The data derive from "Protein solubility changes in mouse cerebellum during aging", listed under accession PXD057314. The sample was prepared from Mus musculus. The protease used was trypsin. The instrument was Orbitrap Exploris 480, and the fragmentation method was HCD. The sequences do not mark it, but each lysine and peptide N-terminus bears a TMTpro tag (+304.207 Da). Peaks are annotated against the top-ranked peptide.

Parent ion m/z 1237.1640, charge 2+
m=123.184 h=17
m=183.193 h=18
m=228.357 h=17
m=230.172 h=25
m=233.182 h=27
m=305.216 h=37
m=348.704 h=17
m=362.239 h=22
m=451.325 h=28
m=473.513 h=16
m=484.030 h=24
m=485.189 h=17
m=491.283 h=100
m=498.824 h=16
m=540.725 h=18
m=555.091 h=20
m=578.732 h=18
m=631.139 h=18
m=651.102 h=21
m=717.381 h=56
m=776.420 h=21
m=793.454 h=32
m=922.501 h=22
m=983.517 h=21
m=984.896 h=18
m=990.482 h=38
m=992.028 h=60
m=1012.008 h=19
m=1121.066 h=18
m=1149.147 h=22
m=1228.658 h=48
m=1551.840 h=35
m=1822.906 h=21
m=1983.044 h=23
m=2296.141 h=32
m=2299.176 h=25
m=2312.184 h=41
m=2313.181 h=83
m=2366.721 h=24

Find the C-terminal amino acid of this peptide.
Lysine, K.

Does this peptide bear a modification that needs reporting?
No reportable modification.

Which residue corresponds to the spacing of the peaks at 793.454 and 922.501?
A difference of 129.047 is observed; it matches glutamate (E), residue mass 129.043.

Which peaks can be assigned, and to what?
451.325 y1 +K, 793.454 y4 +NNN, 922.501 y5 +E, 1983.044 y12, 992.028 y12(2+), 362.239 b1 +G, 491.283 b2 +E, 717.381 b4 +PE, 990.482 b7 +SGE, 1551.840 b9 +KE, 776.420 b9(2+), 1012.008 b13(2+), 983.517 y12-NH3(2+), 1228.658 precursor-NH3(2+), 305.216 tag ion

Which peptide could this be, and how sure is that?
GEPESGEKEENNNK (0.99)

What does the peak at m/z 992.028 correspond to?
It is y12(2+) at m/z 992.028: the last 12 residues (PESGEKEENNNK), charge 2+.

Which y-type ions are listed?
y1, y4, y5 and y12.